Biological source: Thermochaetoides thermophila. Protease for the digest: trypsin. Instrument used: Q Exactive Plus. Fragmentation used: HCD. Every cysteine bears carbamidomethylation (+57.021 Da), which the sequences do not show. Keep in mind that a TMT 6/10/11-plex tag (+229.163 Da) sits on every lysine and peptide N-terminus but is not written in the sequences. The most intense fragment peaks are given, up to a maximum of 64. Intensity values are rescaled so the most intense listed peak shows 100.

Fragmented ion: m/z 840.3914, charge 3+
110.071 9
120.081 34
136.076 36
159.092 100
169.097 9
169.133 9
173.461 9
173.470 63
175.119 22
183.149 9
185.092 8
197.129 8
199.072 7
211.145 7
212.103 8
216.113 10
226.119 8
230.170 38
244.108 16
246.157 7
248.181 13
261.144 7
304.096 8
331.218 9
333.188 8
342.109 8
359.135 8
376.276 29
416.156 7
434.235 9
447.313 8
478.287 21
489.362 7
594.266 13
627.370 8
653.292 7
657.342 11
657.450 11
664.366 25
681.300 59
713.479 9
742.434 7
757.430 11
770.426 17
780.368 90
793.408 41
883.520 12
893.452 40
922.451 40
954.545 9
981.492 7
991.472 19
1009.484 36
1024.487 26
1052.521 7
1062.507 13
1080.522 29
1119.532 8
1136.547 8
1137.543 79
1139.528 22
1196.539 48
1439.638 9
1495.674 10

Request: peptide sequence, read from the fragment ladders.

Precursor (3+) at m/z 840.3914: neutral mass 2518.152 Da.

y fragments, read from the C-terminus, starting with one water and one proton (19.018):
y1 175.119: +156.101 = R
y2 246.157: +71.038 = A
y3 333.188: +87.031 = S
y4 434.235: +101.047 = T
y5 594.266: +160.031 = C(+57.02)
y6 681.300: +87.034 = S
y7 780.368: +99.068 = V
y8 893.452: +113.084 = L/I
y9 1024.487: +131.035 = M
y10 1139.528: +115.041 = D
y11 1196.539: +57.011 = G
y13 1439.638: +243.099 = perhaps D + Q, or E + N, or G + W (order unknown)
Beyond the last y ion, up to the whole peptide (MH+): 1079.52 = an unread stretch

b fragments, read from the N-terminus, starting with one proton (1.007):
b1 331.218: +330.211 = T with the terminal +229.16
b2 478.287: +147.069 = F
b3 664.366: +186.079 = W
b4 793.408: +129.042 = E
b5 922.451: +129.043 = E
b6 1009.484: +87.033 = S
b7 1080.522: +71.038 = A
b8 1137.543: +57.021 = G
b ion 1495.674: +358.131 = an unread stretch

Given the precursor mass, the b ion at 1137.543 and the y ion at 1196.539 break bonds that are 186.08 apart: W

TFWEESAGWGDMIVSCTSAR matches; calculated mass 2518.146 Da. The mass differences alone cannot distinguish L from I.

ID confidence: 0.99
Assigned peaks: 120.081 is F immonium, 159.092 is W immonium, 175.119 is y1, 216.113 is int. GW-CO, 230.170 is cleaved tag, 244.108 is int. GW, 246.157 is y2, 304.096 is int. GDM, 331.218 is b1, 333.188 is y3, 359.135 is int. WGD, 416.156 is int. GWGD, 434.235 is y4, 478.287 is b2, 594.266 is y5, 664.366 is b3, 681.300 is y6, 780.368 is y7, 793.408 is b4, 893.452 is y8, 922.451 is b5, 981.492 is a6, 991.472 is b6-H2O, 1009.484 is b6, 1024.487 is y9, 1052.521 is a7, 1062.507 is b7-H2O, 1080.522 is b7, 1119.532 is b8-H2O, 1137.543 is b8, 1139.528 is y10, 1196.539 is y11, 1439.638 is y13, 1495.674 is b11